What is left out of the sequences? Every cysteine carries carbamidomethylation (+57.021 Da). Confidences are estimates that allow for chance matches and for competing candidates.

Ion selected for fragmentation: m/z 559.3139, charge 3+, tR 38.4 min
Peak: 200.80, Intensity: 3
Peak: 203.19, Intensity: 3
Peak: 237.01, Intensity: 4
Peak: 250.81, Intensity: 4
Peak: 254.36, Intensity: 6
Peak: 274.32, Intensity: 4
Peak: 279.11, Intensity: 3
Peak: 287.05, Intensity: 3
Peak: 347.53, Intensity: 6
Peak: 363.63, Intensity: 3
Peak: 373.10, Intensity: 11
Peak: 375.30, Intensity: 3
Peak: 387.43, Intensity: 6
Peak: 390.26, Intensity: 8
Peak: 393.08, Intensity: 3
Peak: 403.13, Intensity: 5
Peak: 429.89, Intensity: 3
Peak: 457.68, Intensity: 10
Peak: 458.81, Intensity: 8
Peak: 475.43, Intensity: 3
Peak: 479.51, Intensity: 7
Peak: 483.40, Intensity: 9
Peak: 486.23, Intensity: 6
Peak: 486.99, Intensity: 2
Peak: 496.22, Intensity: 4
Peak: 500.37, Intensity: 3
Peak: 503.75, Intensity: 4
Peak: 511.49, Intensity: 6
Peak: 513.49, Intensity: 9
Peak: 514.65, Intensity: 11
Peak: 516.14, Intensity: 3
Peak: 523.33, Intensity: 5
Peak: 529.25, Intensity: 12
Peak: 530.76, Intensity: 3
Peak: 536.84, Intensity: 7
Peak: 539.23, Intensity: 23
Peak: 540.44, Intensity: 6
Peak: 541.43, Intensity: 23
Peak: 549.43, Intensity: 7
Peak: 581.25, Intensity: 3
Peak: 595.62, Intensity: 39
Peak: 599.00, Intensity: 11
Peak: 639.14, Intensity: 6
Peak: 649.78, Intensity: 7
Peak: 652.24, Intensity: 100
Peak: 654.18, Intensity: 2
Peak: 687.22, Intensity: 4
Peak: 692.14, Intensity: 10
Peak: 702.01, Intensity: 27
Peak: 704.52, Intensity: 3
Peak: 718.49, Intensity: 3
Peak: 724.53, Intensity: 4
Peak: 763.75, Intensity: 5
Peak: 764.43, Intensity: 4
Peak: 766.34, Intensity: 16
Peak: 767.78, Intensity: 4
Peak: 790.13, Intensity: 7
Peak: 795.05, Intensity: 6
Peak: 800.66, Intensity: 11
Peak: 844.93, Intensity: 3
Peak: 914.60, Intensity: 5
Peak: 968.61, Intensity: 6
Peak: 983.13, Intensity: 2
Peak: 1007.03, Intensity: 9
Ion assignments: 390.26 [y3 +KSR]; 503.75 [y9(2+)]; 539.23 [y10(2+) +A]; 595.62 [y11(2+) +L]; 652.24 [y12(2+) +L]; 702.01 [y13(2+) +V]; 766.34 [y14(2+) +E]; 795.05 [y15(2+) +G]; 373.10 [b4]; 486.23 [b5 +L]; 483.40 [b10-H2O(2+)]
Candidate: SGEVLLATVLTSDKSR [0.99]
Modifications: none | Error: +2.8 ppm | Cleavages seen: 8 of 15 | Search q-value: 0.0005 | From protein: Uncharacterized protein (C8U37_12048, A0A2T5IDB9) | Position in protein: 264-279 | Protein's organism: Trichococcus patagoniensis | Measured neutral mass: 1674.920 Da

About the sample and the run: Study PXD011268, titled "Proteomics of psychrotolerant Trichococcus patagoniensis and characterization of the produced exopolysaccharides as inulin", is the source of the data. Sampled organism(s): Trichococcus patagoniensis. Sample details: strain: DSM 18806T; material: cells; treatment: growth at 30 °C; extract: French press lysate, in-gel tryptic digest; fraction: gel slice c. The peptides result from digestion with trypsin. The measurements used LTQ Orbitrap as the mass spectrometer and CID for fragmentation. Fragment tolerance: 0.5 m/z.